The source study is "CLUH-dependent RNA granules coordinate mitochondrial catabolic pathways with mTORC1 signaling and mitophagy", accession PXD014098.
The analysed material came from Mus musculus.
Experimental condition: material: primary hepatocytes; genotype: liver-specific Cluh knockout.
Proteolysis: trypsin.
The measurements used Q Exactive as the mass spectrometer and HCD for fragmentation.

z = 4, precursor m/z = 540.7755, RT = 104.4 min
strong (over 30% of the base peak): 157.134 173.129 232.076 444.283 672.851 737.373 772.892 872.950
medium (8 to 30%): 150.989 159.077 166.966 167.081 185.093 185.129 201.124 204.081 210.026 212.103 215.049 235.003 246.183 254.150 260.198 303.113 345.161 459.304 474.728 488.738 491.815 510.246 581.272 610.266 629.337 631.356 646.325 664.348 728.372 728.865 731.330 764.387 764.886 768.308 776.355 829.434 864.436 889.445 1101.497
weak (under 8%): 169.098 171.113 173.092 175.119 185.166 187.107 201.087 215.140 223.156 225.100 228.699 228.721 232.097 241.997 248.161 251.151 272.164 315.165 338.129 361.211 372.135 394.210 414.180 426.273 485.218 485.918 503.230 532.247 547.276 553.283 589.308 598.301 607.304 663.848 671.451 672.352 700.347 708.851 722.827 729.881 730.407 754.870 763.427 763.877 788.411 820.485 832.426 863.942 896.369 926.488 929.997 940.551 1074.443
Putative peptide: AC(+57.02)ALSIAESC(+57.02)R(+0.98)PGDKVPSIK (40%)
Peak annotations: AL-CO internal at 157.13; PS-H2O internal at 167.08; AE-CO internal at 173.09; LS-CO internal at 173.13; PS internal at 185.09; AL internal at 185.13; AE internal at 201.09; LS internal at 201.12; a2 at 204.08; b2 at 232.08; y2 at 260.20; b3 at 303.11; C(+57.02)AL internal at 345.16; y4-H2O at 426.27; y4 at 444.28; b5-H2O at 485.22; b5 at 503.23; b6-H2O at 598.30; y11^2 at 629.34; y12-H2O^2 at 663.85; y6 at 671.45; y12^2 at 672.85; y13-H2O^2 at 728.37; y13-NH3^2 at 728.87; y13^2 at 737.37; y14^2 at 772.89; y15^2 at 829.43; y16-H2O^2 at 863.94; y16-NH3^2 at 864.44; y16^2 at 872.95; y9 at 940.55